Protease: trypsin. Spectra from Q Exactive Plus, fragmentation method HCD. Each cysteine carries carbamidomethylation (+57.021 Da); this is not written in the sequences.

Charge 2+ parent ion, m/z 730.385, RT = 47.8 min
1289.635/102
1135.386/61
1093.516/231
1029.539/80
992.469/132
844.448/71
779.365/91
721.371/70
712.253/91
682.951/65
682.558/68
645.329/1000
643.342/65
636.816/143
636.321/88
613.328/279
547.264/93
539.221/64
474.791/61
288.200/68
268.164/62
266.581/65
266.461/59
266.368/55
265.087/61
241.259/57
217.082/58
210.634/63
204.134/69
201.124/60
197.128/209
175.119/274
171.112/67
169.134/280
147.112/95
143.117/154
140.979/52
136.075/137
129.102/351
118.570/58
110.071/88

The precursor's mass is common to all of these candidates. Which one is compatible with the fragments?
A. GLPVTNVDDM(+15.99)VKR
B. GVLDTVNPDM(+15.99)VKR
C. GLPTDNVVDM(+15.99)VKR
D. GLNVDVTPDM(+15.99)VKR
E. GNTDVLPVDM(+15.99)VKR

Best fit: A
A count of matched b and y ions gives 9 for A, 1 for B, 5 for C, 4 for D and 1 for E.

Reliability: fairly high
Peak annotations: a_2 = 143.12; internal PV-CO = 169.13; b_2 = 171.11; y_1 = 175.12; internal PV = 197.13; internal VT = 201.12; b_3 = 268.16; y_9^2+ = 547.26; y_11-CH4SO^2+ = 613.33; y_11-H2O^2+ = 636.32; y_11-NH3^2+ = 636.82; y_11^2+ = 645.33; precursor-H2O^2+ = 721.37; y_6 = 779.37; y_8 = 992.47; y_9 = 1093.52; y_11 = 1289.64